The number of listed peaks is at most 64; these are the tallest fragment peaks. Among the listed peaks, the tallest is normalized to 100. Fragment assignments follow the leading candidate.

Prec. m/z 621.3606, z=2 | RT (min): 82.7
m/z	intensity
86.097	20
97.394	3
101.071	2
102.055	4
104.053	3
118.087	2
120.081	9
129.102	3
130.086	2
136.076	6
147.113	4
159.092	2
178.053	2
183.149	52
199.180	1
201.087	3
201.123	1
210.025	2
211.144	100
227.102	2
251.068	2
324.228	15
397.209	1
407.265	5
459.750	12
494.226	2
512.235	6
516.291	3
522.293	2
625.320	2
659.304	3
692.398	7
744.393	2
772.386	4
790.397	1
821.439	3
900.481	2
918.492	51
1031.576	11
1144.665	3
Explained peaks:
| m/z | ion |
|---|---|
| 147.113 | y1 +K |
| 407.265 | y3 +FL |
| 522.293 | y4 +D |
| 692.398 | y6 +GL |
| 821.439 | y7 +E |
| 918.492 | y8 +P |
| 459.750 | y8^2 |
| 1031.576 | y9 +L |
| 516.291 | y9^2 |
| 1144.665 | y10 +L |
| 211.144 | b2 +PL |
| 324.228 | b3 +L |
| 129.102 | y1-H2O |
| 130.086 | y1-NH3 |
| 900.481 | y8-H2O |
| 183.149 | a2 |
| 227.102 | PE internal |
| 397.209 | LPEG internal |
| 512.235 | PEGLD internal |
| 659.304 | PEGLDF internal |
| 86.097 | immonium L/I |
| 102.055 | immonium E |
| 120.081 | immonium F |
Plausible peptides: {"PLLPEGLDFLK": "99%"}
Calculated mass: 1240.7067 Da | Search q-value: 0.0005 | Observed mass: 1240.707 Da

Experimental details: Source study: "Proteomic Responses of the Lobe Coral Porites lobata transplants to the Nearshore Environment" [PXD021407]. Taxonomy: Porites lobata. Recorded for this sample: material: coral fragment; extract: host S9 post-mitochondrial protein fraction, tryptic digest. The protease used was trypsin. Instrument used: Q Exactive. Fragmentation used: HCD.